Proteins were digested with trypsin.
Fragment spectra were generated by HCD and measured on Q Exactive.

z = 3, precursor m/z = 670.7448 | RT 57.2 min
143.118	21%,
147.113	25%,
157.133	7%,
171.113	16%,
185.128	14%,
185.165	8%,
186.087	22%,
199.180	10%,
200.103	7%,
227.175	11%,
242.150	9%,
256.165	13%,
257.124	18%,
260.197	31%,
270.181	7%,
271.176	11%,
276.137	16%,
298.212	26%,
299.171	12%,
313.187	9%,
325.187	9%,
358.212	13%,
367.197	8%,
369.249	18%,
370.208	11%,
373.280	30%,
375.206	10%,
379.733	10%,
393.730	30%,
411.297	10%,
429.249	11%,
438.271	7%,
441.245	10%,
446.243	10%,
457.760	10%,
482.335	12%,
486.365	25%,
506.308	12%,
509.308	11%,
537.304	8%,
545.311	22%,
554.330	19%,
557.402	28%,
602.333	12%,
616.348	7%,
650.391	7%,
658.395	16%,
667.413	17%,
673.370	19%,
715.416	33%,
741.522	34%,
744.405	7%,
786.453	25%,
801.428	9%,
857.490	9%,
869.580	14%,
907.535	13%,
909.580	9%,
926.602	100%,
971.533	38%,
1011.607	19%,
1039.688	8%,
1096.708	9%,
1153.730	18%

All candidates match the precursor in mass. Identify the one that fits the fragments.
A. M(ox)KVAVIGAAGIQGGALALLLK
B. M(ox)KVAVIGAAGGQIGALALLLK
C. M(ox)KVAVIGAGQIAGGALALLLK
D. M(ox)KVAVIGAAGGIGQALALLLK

Candidate D.

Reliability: almost certain
Peak assignments:
m/z 147.113: y1
m/z 260.197: y2
m/z 373.280: y3
m/z 486.365: y4
m/z 557.402: y5
m/z 741.522: y7
m/z 869.580: y8
m/z 926.602: y9
m/z 1039.688: y10
m/z 1096.708: y11
m/z 1153.730: y12
m/z 276.137: b2
m/z 375.206: b3
m/z 446.243: b4
m/z 545.311: b5
m/z 658.395: b6
m/z 715.416: b7
m/z 358.212: b7(2+)
m/z 786.453: b8
m/z 393.730: b8(2+)
m/z 857.490: b9
m/z 429.249: b9(2+)
m/z 457.760: b10(2+)
m/z 971.533: b11
m/z 909.580: y9-NH3
m/z 907.535: b11-CH4SO
m/z 143.118: internal VA-CO
m/z 157.133: internal AL-CO
m/z 171.113: internal VA
m/z 185.128: internal AL
m/z 186.087: internal GQ
m/z 199.180: internal LL-CO
m/z 200.103: internal QA
m/z 227.175: internal LL
m/z 242.150: internal IGA
m/z 256.165: internal ALA
m/z 257.124: internal GQA
m/z 270.181: internal VAV
m/z 298.212: internal LAL
m/z 299.171: internal IGQ
m/z 313.187: internal QAL
m/z 369.249: internal ALAL
m/z 370.208: internal IGQA
m/z 411.297: internal LALL